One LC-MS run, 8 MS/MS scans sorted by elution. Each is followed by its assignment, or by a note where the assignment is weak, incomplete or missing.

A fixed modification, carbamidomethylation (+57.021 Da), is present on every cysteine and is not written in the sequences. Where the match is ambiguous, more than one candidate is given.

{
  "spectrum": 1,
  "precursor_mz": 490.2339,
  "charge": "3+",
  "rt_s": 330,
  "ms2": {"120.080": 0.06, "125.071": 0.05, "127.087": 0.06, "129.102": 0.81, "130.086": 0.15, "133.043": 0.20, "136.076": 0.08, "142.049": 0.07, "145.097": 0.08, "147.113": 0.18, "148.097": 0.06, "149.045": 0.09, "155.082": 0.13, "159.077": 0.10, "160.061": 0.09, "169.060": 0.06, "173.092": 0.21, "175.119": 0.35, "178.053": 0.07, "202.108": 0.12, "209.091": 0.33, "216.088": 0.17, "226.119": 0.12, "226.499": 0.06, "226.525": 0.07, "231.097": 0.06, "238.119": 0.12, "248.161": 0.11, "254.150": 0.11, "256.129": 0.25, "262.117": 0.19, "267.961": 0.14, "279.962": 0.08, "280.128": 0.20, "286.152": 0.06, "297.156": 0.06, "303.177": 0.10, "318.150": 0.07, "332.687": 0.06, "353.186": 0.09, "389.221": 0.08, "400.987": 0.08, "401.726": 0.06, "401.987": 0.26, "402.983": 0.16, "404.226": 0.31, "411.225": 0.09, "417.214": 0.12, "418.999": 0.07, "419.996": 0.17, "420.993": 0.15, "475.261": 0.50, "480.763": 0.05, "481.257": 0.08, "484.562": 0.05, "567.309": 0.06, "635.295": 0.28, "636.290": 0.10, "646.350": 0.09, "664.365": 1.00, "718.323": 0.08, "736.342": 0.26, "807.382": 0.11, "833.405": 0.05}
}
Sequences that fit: {"RKCN(deam)TATCATQR picked at isotope +1": "fair", "RKCNTATCATQR picked at isotope +2": "speculative"}
The extra dalton could be deamidation or an isotope peak.
Ions assigned under the best match:
y4: 475.26
y1: 175.12
y3: 404.23
y5: 635.30
y6: 736.34
imm. C(cam): 133.04
y7: 807.38
y2: 303.18
y5(2+): 318.15
y2-NH3: 286.15

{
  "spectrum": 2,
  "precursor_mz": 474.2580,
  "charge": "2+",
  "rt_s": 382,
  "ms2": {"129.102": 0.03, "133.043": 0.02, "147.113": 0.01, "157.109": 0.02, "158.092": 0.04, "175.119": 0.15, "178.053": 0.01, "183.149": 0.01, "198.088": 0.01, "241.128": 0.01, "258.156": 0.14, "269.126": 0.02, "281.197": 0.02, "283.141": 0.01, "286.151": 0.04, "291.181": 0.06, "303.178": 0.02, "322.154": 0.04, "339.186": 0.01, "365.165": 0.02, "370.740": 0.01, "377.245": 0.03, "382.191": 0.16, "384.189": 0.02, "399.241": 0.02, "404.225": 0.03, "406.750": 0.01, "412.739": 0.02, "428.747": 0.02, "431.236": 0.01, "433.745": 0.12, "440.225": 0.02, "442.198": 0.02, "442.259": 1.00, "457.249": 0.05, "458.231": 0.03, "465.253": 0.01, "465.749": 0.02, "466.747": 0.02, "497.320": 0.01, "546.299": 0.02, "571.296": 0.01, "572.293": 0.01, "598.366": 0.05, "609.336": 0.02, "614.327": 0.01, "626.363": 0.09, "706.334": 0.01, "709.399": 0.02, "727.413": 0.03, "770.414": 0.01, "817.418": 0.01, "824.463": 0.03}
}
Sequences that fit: {"RILNEM(ox)R": "tentative"}
Ions assigned:
p-CH4SO(2+): 442.26
y1: 175.12
y2-CH4SO: 258.16
b5: 626.36
a5: 598.37
y2: 322.15
y1-NH3: 158.09
y6-CH4SO: 727.41
y1-H2O: 157.11
b6-CH4SO: 709.40
b5-NH3: 609.34
p-NH3(2+): 465.75
y5-CH4SO: 614.33
b4: 497.32
p-H2O(2+): 465.25

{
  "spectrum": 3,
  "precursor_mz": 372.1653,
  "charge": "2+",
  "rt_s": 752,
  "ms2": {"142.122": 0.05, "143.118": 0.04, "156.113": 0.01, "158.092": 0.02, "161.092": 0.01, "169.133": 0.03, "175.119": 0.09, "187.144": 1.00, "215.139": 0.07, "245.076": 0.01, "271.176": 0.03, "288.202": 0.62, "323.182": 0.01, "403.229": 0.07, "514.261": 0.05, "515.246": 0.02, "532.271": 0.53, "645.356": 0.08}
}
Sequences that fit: unidentified

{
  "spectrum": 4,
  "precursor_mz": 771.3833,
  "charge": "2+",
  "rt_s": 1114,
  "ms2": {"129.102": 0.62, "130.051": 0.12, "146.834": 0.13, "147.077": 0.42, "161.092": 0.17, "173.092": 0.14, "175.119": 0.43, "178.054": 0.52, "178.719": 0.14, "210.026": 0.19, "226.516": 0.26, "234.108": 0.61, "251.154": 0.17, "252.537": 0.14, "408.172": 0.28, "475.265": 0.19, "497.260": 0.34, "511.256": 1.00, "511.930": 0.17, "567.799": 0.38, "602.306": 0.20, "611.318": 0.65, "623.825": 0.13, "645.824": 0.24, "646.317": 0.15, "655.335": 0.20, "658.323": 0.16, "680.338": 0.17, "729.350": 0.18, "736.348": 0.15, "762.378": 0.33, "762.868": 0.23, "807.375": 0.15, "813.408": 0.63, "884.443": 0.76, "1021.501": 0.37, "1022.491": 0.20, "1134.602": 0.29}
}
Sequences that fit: {"RLLEGEDAHLSSSQ": "firm"}
Ions assigned:
b9(2+): 511.26
b8: 884.44
b11(2+): 611.32
b7: 813.41
y2: 234.11
y1: 147.08
b10(2+): 567.80
b9: 1021.50
p-H2O(2+): 762.38
b10: 1134.60
y4: 408.17
b12-H2O(2+): 645.82
p-NH3(2+): 762.87
b11-H2O(2+): 602.31
y7: 729.35
y6: 658.32
b12-NH3(2+): 646.32
y1-NH3: 130.05

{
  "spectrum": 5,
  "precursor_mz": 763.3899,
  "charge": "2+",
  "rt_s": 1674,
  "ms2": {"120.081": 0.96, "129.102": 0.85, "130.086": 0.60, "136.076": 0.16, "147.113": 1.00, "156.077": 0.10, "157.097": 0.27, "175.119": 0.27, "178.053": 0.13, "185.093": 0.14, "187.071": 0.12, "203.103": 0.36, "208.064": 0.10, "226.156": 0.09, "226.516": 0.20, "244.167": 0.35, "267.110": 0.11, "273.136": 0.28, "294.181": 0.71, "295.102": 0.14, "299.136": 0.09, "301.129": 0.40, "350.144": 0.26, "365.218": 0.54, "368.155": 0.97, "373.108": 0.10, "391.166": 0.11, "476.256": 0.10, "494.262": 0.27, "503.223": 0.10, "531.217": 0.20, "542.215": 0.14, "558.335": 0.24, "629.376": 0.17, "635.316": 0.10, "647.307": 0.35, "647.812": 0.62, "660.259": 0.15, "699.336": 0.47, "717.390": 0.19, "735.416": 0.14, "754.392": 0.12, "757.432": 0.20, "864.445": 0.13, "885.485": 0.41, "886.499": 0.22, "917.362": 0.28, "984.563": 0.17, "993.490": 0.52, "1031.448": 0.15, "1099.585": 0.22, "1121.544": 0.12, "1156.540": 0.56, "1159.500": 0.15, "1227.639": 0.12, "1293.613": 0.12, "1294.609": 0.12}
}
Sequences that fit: {"SPNQN(deam)VQQAAAGALR": "firm"}
Ions assigned:
y9: 885.49
y1: 175.12
a2: 157.10
y6: 558.34
y11: 1099.59
y8: 757.43
y10: 984.56
y7: 629.38
b2: 185.09
b5: 542.22
y12: 1227.64
p-H2O(2+): 754.39
b3: 299.14

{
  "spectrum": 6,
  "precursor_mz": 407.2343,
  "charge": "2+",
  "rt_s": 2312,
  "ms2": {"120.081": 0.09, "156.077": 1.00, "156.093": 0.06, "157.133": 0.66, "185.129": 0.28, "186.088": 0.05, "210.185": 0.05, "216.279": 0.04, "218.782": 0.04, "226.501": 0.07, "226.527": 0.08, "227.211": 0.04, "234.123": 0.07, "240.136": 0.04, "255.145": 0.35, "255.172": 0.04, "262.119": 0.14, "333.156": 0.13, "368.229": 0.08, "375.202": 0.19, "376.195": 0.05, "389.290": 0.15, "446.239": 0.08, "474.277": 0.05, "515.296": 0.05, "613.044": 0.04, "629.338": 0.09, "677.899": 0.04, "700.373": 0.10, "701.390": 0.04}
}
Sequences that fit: {"LANFLVH": "firm"}
Ions assigned:
y1: 156.08
a2: 157.13
y2: 255.15
b2: 185.13
internal NFL: 375.20
internal NF: 262.12
internal ANF: 333.16
y6: 700.37
y5: 629.34
imm. F: 120.08
y3: 368.23
b4: 446.24
internal NF-CO: 234.12
internal AN: 186.09
y4: 515.30

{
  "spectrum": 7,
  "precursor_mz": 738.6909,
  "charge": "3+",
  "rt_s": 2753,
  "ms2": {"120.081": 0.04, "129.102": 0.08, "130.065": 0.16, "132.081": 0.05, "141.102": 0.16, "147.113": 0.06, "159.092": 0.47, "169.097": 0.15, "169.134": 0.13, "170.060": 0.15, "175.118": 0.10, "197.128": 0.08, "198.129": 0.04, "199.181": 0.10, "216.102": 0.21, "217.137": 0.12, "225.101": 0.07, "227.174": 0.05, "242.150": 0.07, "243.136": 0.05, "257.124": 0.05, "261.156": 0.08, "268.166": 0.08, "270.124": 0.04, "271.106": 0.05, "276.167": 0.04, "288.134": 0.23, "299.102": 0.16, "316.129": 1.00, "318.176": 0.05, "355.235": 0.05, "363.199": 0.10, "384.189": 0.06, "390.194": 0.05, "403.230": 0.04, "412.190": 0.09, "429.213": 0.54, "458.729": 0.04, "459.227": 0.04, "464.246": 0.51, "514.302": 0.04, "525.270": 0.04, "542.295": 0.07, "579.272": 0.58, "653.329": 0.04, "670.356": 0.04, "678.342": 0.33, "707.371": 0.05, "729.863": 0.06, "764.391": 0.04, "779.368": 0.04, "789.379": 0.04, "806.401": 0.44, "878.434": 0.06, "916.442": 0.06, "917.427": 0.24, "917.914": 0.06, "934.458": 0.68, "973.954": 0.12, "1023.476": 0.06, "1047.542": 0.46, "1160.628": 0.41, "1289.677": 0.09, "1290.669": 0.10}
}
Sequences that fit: no confident match

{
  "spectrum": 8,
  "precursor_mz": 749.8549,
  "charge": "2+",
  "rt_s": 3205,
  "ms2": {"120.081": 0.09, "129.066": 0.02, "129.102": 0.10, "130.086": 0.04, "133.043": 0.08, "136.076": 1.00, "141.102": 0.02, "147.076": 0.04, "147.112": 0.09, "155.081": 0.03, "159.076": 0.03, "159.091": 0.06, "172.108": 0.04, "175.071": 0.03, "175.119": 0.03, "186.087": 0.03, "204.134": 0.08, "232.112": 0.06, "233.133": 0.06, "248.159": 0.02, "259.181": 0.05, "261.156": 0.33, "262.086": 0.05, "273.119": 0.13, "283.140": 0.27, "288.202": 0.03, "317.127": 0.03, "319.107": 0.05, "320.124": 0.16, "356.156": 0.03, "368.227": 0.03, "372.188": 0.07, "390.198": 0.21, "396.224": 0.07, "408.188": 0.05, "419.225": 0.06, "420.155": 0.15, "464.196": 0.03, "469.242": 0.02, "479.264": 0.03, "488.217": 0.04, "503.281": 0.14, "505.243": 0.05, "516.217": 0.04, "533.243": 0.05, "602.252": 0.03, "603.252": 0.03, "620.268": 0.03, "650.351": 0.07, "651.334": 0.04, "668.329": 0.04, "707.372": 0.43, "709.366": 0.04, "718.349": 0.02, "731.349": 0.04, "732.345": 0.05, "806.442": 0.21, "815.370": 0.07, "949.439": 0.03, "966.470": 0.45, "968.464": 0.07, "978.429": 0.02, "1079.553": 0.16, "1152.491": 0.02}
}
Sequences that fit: {"TGNM(ox)ICVGFLEGGK": "firm"}
Ions assigned:
y9: 966.47
y7: 707.37
y3: 261.16
y4: 390.20
y8: 806.44
y10: 1079.55
b4: 420.16
y5: 503.28
b3: 273.12
y1-H2O: 129.10
imm. F: 120.08
y1: 147.11
y2: 204.13
imm. C(cam): 133.04
y6: 650.35
y4-H2O: 372.19
internal NM(ox): 262.09
b5: 533.24
a5: 505.24
internal GNM(ox): 319.11
y1-NH3: 130.09
b5-NH3: 516.22
internal CVG: 317.13
b2: 159.08
internal CVGF: 464.20
b4-CH4SO: 356.16
y9-NH3: 949.44
b5-CH4SO: 469.24

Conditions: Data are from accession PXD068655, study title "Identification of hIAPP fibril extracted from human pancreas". The sample was prepared from Homo sapiens. Proteolysis was carried out with trypsin. Instrument: Q Exactive (fragmentation by HCD).